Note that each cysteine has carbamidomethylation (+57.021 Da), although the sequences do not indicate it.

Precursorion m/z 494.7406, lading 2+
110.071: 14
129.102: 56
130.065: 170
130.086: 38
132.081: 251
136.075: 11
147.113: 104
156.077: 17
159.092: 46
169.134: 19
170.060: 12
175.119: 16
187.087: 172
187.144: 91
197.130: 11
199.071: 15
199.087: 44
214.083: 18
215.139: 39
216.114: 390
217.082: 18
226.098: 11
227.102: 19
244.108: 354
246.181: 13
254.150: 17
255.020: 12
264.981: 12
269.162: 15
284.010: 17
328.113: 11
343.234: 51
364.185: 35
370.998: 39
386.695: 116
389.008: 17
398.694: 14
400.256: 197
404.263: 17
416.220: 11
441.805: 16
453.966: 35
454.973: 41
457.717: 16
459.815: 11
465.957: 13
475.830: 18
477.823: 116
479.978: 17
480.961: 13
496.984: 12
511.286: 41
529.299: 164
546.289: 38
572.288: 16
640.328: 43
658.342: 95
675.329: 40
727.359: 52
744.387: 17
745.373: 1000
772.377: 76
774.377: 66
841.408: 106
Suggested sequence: GWSQ(+0.98)EGPVK
Reliability: 0.99
PTMs: deamidation on Q4
Monoisotopic mass: 987.4662 Da
Precursor error: +0.5 ppm
Matched intensity: 61%
Bond coverage: 7 of 8
From protein: 182 kDa tankyrase-1-binding protein (TNKS1BP1, Q9C0C2)
Residues: 219-227
Neutral mass: 987.467 Da
Assigned peaks: 745.373 -> y7 | 216.114 -> a2 | 244.108 -> b2 | 400.256 -> y4 | 529.299 -> y5 | 147.113 -> y1 | 658.342 -> y6 | 129.102 -> y1-H2O | 727.359 -> y7-H2O | 343.234 -> y3 | 159.092 -> imm W | 640.328 -> y6-H2O | 511.286 -> y5-H2O | 130.086 -> y1-NH3 | 364.185 -> y7-H2O^2 | 169.134 -> internal PV-CO | 217.082 -> internal SQ(+0.98) | 254.150 -> internal GPV | 457.717 -> y8-NH3^2 | 199.071 -> internal SQ(+0.98)-H2O | 246.181 -> y2 | 226.098 -> b2-H2O | 197.130 -> internal PV

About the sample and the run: Taxon: Homo sapiens. Digestion protease: trypsin. The fragmentation method was HCD.